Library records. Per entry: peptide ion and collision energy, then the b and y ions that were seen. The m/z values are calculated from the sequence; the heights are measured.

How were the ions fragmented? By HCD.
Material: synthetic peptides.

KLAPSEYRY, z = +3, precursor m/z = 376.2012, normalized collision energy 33
mass=717.320;height=246 (y(5))
mass=630.288;height=381 (y(4))
mass=501.246;height=999 (y(3))
mass=497.308;height=83 (b(5))
mass=410.276;height=112 (b(4))
mass=338.182;height=746 (y(2))
mass=313.223;height=533 (b(3))
mass=242.186;height=119 (b(2))
mass=182.081;height=678 (y(1))

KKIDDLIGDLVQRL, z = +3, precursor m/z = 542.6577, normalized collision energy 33
mass=1111.636;height=27 (b(10))
mass=998.552;height=108 (b(9))
mass=913.547;height=62 (y(8))
mass=883.525;height=24 (b(8))
mass=826.503;height=91 (b(7))
mass=800.462;height=999 (y(7))
mass=749.435;height=5 (y(13)²⁺)
mass=747.936;height=5 (b(13)²⁺)
mass=743.441;height=193 (y(6))
mass=713.419;height=749 (b(6))
mass=628.414;height=330 (y(5))
mass=605.856;height=7 (b(11)²⁺)
mass=600.335;height=152 (b(5))
mass=556.322;height=25 (b(10)²⁺)
mass=515.330;height=671 (y(4))
mass=499.779;height=179 (b(9)²⁺)
mass=485.308;height=65 (b(4))
mass=457.277;height=13 (y(8)²⁺)
mass=442.266;height=8 (b(8)²⁺)
mass=416.262;height=544 (y(3))
mass=413.755;height=63 (b(7)²⁺)
mass=372.224;height=18 (y(6)²⁺)
mass=370.281;height=51 (b(3))
mass=357.213;height=157 (b(6)²⁺)
mass=314.711;height=50 (y(5)²⁺)
mass=300.671;height=45 (b(5)²⁺)
mass=288.203;height=75 (y(2))
mass=258.169;height=40 (y(4)²⁺)
mass=257.197;height=50 (b(2))
mass=208.634;height=3 (y(3)²⁺)
mass=132.102;height=32 (y(1))
mass=129.102;height=50 (b(2)²⁺)

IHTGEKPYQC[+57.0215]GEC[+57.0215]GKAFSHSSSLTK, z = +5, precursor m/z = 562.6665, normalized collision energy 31
mass=942.422;height=62 (y(17)²⁺)
mass=878.393;height=128 (y(16)²⁺)
mass=846.432;height=64 (y(8))
mass=820.042;height=67 (y(22)³⁺)
mass=809.343;height=64 (b(14)²⁺)
mass=798.378;height=188 (y(15)²⁺)
mass=759.400;height=123 (y(7))
mass=715.323;height=215 (y(19)³⁺)
mass=705.346;height=207 (y(13)²⁺)
mass=700.817;height=85 (b(12)²⁺)
mass=636.296;height=220 (b(11)²⁺)
mass=625.330;height=159 (y(12)²⁺)
mass=622.341;height=478 (y(6))
mass=585.931;height=140 (y(16)³⁺)
mass=535.309;height=259 (y(5))
mass=532.588;height=49 (y(15)³⁺)
mass=470.566;height=62 (y(13)³⁺)
mass=448.277;height=64 (y(4))
mass=352.198;height=97 (b(3))
mass=251.150;height=999 (b(2))
mass=248.160;height=149 (y(2))
mass=147.113;height=412 (y(1))

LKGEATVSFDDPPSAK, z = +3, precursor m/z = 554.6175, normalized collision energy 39
mass=963.442;height=40 (y(9))
mass=876.410;height=32 (y(8))
mass=786.436;height=31 (b(8))
mass=729.341;height=61 (y(7))
mass=699.404;height=41 (b(7))
mass=614.314;height=40 (y(6))
mass=600.335;height=67 (b(6))
mass=499.287;height=999 (y(5))
mass=428.250;height=21 (b(4))
mass=402.235;height=208 (y(4))
mass=305.182;height=49 (y(3))
mass=300.671;height=6 (b(6)²⁺)
mass=250.147;height=28 (y(5)²⁺)
mass=242.186;height=32 (b(2))
mass=218.150;height=37 (y(2))
mass=147.113;height=38 (y(1))

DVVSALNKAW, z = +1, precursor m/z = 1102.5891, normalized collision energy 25
mass=987.562;height=37 (y(9))
mass=898.499;height=999 (b(9))
mass=888.494;height=59 (y(8))
mass=827.462;height=137 (b(8))
mass=789.425;height=101 (y(7))
mass=702.393;height=62 (y(6))
mass=699.367;height=96 (b(7))
mass=631.356;height=101 (y(5))
mass=585.324;height=261 (b(6))
mass=518.272;height=187 (y(4))
mass=472.240;height=127 (b(5))
mass=404.229;height=106 (y(3))
mass=401.203;height=28 (b(4))
mass=314.171;height=50 (b(3))

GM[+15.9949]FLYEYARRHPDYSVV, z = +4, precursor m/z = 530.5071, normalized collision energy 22
mass=951.933;height=875 (b(15)²⁺)
mass=908.417;height=37 (b(14)²⁺)
mass=827.902;height=32 (y(13)²⁺)
mass=826.886;height=63 (b(13)²⁺)
mass=769.372;height=70 (b(12)²⁺)
mass=720.846;height=55 (b(11)²⁺)
mass=667.981;height=248 (b(16)³⁺)
mass=638.988;height=72 (y(15)³⁺)
mass=634.958;height=999 (b(15)³⁺)
mass=628.280;height=14 (b(5))
mass=605.947;height=110 (b(14)³⁺)
mass=551.593;height=29 (b(13)³⁺)
mass=465.217;height=44 (b(4))
mass=352.133;height=105 (b(3))
mass=217.155;height=43 (y(2))
mass=205.064;height=219 (b(2))
mass=118.086;height=803 (y(1))

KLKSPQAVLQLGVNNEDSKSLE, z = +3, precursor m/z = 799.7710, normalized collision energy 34
mass=1304.633;height=171 (y(12))
mass=1263.778;height=128 (b(12))
mass=1206.757;height=168 (b(11))
mass=1191.549;height=453 (y(11))
mass=1134.527;height=132 (y(10))
mass=1093.673;height=358 (b(10))
mass=1035.459;height=467 (y(9))
mass=965.614;height=617 (b(9))
mass=921.416;height=296 (y(8))
mass=852.530;height=999 (b(8))
mass=807.373;height=247 (y(7))
mass=753.462;height=567 (b(7))
mass=738.948;height=50 (b(14)²⁺)
mass=682.425;height=336 (b(6))
mass=681.927;height=58 (b(13)²⁺)
mass=678.330;height=461 (y(6))
mass=632.393;height=173 (b(12)²⁺)
mass=603.882;height=139 (b(11)²⁺)
mass=563.304;height=658 (y(5))
mass=547.340;height=440 (b(10)²⁺)
mass=483.311;height=380 (b(9)²⁺)
mass=476.271;height=505 (y(4))
mass=457.313;height=272 (b(4))
mass=426.769;height=761 (b(8)²⁺)
mass=377.235;height=429 (b(7)²⁺)
mass=370.281;height=309 (b(3))
mass=348.177;height=53 (y(3))
mass=341.716;height=111 (b(6)²⁺)
mass=261.145;height=356 (y(2))
mass=242.186;height=320 (b(2))
mass=148.060;height=774 (y(1))

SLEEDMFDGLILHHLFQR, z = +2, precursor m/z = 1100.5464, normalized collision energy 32
mass=1870.927;height=58 (y(15))
mass=1750.847;height=75 (b(15))
mass=1741.884;height=137 (y(14))
mass=1637.763;height=80 (b(14))
mass=1626.857;height=156 (y(13))
mass=1500.704;height=180 (b(13))
mass=1495.817;height=428 (y(12))
mass=1348.748;height=469 (y(11))
mass=1233.721;height=840 (y(10))
mass=1176.700;height=153 (y(9))
mass=1137.477;height=73 (b(10))
mass=1063.616;height=484 (y(8))
mass=1024.393;height=133 (b(9))
mass=1000.488;height=166 (y(16)²⁺)
mass=967.371;height=104 (b(8))
mass=950.532;height=999 (y(7))
mass=935.967;height=189 (y(15)²⁺)
mass=871.446;height=190 (y(14)²⁺)
mass=852.344;height=65 (b(7))
mass=837.448;height=939 (y(6))
mass=813.932;height=341 (y(13)²⁺)
mass=748.412;height=177 (y(12)²⁺)
mass=705.276;height=106 (b(6))
mass=700.389;height=939 (y(5))
mass=674.878;height=54 (y(11)²⁺)
mass=617.364;height=325 (y(10)²⁺)
mass=574.235;height=361 (b(5))
mass=563.330;height=448 (y(4))
mass=459.209;height=80 (b(4))
mass=450.246;height=397 (y(3))
mass=330.166;height=228 (b(3))
mass=303.178;height=138 (y(2))
mass=201.123;height=282 (b(2))
mass=175.119;height=301 (y(1))

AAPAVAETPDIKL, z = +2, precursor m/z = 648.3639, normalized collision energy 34
mass=1153.646;height=146 (y(11))
mass=1056.594;height=435 (y(10))
mass=985.556;height=665 (y(9))
mass=886.488;height=999 (y(8))
mass=815.451;height=287 (y(7))
mass=711.367;height=26 (b(8))
mass=686.408;height=386 (y(6))
mass=612.845;height=18 (y(12)²⁺)
mass=585.361;height=686 (y(5))
mass=577.327;height=564 (y(11)²⁺)
mass=493.282;height=15 (y(9)²⁺)
mass=488.308;height=42 (y(4))
mass=481.277;height=58 (b(6))
mass=410.240;height=174 (b(5))
mass=373.281;height=485 (y(3))
mass=311.171;height=411 (b(4))
mass=260.197;height=764 (y(2))
mass=240.134;height=416 (b(3))
mass=143.081;height=145 (b(2))
mass=132.102;height=28 (y(1))